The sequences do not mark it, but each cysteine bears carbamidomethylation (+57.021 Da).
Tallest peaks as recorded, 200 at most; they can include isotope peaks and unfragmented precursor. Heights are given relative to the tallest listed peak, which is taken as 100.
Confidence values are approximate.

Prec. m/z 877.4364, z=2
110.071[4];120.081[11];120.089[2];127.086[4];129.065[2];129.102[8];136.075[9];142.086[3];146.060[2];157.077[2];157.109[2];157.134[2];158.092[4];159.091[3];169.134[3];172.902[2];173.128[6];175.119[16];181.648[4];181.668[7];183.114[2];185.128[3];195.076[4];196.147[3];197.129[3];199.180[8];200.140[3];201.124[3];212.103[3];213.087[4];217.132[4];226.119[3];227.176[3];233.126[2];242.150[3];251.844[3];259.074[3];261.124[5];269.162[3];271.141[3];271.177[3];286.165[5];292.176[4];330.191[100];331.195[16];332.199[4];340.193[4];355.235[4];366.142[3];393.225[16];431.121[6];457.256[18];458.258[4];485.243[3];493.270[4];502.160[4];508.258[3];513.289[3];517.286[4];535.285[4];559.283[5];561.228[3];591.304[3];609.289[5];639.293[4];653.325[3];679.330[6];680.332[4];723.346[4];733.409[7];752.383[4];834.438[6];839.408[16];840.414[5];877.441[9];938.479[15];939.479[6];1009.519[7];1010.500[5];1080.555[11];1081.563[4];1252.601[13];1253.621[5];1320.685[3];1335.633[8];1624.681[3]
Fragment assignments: y1 = 175.119, y7 = 839.408, y3 = 393.225, y8 = 938.479, y12 = 1252.601, immonium F = 120.081, y10 = 1080.555, precursor 2+ = 877.441, a2 = 199.180, y13-CH4SO = 1335.633, y9 = 1009.519, y8 M+1 = 939.479, y7 M+1 = 840.414, y5 = 639.293, y6 = 752.383, b3 = 355.235, y1-NH3 = 158.092, y10 M+1 = 1081.563, b2 = 227.176, internal-AAV = 242.150, y4 = 508.258, b4-NH3 = 485.243, y1-H2O = 157.109
Shortlist: {"LLQM(+15.99)GDAAVSLMDAFR": "high, 99%"}
PTMs: oxidation on M4
Monoisotopic mass: 1752.8539 Da
Mass error: +2.5 ppm
Share of listed intensity explained: 33%
Bonds covered: 12 of 15
Protein match: Cell division protein FtsZ (ftsZ, P9WN95)
Organism: Mycobacterium tuberculosis
Neutral mass: 1752.858 Da

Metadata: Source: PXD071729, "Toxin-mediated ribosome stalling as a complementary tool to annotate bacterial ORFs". The sample was taken from Mycobacterium tuberculosis H37Rv. Enzyme: trypsin. Mass spectrometer: Orbitrap Eclipse.